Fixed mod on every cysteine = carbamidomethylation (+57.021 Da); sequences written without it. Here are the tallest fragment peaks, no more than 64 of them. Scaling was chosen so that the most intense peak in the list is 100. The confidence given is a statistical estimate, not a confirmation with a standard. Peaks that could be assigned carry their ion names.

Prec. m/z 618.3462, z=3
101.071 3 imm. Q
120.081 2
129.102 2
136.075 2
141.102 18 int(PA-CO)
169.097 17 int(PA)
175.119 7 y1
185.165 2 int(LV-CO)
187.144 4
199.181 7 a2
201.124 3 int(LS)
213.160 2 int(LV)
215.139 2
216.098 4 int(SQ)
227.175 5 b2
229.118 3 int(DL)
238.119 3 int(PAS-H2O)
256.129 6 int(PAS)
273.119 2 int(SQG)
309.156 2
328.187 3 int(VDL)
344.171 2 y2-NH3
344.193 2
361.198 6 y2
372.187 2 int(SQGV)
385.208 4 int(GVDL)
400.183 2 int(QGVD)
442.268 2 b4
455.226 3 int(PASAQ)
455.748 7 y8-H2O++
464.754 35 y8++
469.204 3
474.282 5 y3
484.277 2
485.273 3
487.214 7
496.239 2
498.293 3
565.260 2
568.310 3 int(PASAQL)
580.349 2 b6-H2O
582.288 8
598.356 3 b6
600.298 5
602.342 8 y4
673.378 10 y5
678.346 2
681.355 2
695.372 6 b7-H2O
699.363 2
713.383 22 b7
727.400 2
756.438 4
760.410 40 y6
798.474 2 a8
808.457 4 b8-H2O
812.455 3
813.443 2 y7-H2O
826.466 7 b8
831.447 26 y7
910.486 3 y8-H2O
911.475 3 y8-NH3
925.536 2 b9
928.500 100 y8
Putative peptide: ILSQGVDLVPASAQLWR
Chance of being right: 99%
Modifications: none; Elemental formula: C84H137N23O24; Monoisotopic mass: 1852.0207 Da; Precursor mass error: -2.1 ppm; From protein: Protein mab-21-like 4 (MAB21L4, Q08AI8); Residues: 231-247

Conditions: Sample origin: Homo sapiens. The digestion used trypsin. The spectra were recorded with HCD fragmentation.